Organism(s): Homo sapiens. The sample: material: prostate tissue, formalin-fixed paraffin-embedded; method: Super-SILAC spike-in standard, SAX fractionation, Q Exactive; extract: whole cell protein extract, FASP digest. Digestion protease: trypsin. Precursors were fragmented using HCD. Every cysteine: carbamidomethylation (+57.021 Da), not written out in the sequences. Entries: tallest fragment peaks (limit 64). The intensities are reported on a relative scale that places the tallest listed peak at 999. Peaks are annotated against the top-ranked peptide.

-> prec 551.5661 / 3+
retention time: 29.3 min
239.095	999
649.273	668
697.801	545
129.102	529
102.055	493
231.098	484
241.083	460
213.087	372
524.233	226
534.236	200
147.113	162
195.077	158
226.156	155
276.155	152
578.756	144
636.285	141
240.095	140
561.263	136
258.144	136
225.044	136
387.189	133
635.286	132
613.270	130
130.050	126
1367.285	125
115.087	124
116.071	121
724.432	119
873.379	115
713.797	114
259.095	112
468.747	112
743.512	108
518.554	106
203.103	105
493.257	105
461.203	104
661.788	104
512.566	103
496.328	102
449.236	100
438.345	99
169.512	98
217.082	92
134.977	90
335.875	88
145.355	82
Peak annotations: 102.055 = a1, 129.102 = y1-H2O, 147.113 = y1, 203.103 = y3^2, 226.156 = internal PK, 231.098 = a2, 241.083 = b2-H2O, 258.144 = y2-H2O, 259.095 = b2, 276.155 = y2, 387.189 = y3-H2O, 534.236 = y4, 635.286 = y5, 649.273 = y10^2, 697.801 = y11^2
Proposed sequence: EEPKEEEM(+15.99)TEEEK (confidence 0.99)
Elemental formula: C66H105N15O32S
Calculated monoisotopic mass: 1651.6771 Da
Error: -0.4 ppm
Organism: Homo sapiens
Precursor neutral mass: 1651.676 Da
Order taken from the database: K4-M8